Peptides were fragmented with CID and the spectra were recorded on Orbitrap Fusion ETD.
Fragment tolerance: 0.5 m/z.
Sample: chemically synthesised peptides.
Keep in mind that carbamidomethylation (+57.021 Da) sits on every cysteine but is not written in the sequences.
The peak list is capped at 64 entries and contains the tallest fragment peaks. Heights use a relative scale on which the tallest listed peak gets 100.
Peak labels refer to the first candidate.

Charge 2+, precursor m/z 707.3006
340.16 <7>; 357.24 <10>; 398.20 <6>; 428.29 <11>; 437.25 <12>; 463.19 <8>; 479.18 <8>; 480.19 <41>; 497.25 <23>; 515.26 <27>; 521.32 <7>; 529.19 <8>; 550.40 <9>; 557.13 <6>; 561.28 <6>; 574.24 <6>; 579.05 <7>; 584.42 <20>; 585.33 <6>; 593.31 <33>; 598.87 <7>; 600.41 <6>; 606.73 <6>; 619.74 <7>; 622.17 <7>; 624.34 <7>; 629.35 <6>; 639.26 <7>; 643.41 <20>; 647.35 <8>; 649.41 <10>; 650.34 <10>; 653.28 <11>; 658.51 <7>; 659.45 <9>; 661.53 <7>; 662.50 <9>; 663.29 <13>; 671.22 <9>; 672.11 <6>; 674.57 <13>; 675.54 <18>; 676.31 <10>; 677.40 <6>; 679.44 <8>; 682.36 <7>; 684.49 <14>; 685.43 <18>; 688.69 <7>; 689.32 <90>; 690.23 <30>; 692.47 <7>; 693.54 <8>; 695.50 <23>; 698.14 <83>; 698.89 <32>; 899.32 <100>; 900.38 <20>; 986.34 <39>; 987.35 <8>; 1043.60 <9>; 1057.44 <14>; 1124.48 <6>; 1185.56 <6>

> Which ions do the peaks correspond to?
639.26 y5, 899.32 y7 +PY, 986.34 y8 +S, 1057.44 y9 +A, 529.19 y9++, 1185.56 y10 +Q, 593.31 y10++, 357.24 b3 +VEQ, 428.29 b4 +A, 515.26 b5 +S, 1124.48 b10, 622.17 y5-NH3, 340.16 b3-NH3, 497.25 b5-H2O, 698.14 precursor-H2O++, 900.38 y7 isotope, 987.35 y8 isotope

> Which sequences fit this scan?
#1 VEQASPYSM(ox)DDR, probability 0.99

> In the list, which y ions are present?
y5, y7, y8, y9 and y10.

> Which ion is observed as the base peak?
That's y7 at m/z 899.32, in other words the last 7 residues (PYSMDDR), charge 1+.